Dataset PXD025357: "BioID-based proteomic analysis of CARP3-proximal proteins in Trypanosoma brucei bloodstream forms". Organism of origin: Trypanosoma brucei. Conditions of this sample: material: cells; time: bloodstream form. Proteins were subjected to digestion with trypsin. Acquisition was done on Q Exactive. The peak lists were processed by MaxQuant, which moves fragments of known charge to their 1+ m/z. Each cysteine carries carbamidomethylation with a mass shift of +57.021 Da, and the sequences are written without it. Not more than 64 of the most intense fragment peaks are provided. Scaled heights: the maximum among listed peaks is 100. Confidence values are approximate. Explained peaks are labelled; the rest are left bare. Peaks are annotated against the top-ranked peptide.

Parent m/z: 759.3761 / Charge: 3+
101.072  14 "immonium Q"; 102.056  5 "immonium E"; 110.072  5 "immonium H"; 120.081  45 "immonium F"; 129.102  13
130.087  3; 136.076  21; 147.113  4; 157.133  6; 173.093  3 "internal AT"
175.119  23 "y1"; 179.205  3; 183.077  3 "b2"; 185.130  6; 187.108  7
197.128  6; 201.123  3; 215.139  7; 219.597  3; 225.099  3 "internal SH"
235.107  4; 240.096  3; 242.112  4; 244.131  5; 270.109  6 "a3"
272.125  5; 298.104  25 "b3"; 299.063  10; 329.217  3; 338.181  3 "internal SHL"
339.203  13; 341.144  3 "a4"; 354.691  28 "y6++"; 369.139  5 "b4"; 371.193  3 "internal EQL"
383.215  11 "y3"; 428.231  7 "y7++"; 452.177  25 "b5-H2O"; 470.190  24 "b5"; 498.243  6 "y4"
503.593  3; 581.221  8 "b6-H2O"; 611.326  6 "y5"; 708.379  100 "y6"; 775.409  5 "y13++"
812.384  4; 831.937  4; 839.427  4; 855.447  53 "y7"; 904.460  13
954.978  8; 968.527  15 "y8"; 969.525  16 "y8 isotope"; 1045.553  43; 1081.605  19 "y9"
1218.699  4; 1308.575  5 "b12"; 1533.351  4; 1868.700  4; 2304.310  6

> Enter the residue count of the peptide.
Residues: 20.

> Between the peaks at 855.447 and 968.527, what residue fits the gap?
Difference 113.080, in line with leucine or isoleucine (L/I) (residue mass 113.084).

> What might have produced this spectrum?
- [Gln->pyro-Glu]-QADATEQLMSHLLFPLDAHR (prob. 0.99)

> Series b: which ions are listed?
b2, b3, b4, b5 and b12.

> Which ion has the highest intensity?
The m/z 708.379 peak is y6, meaning the last 6 residues (PLDAHR), charge 1+.

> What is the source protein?
CHAT domain-containing protein (Tb10.70.5860, Q38C46), residues 1140 to 1159.

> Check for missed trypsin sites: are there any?
There are none.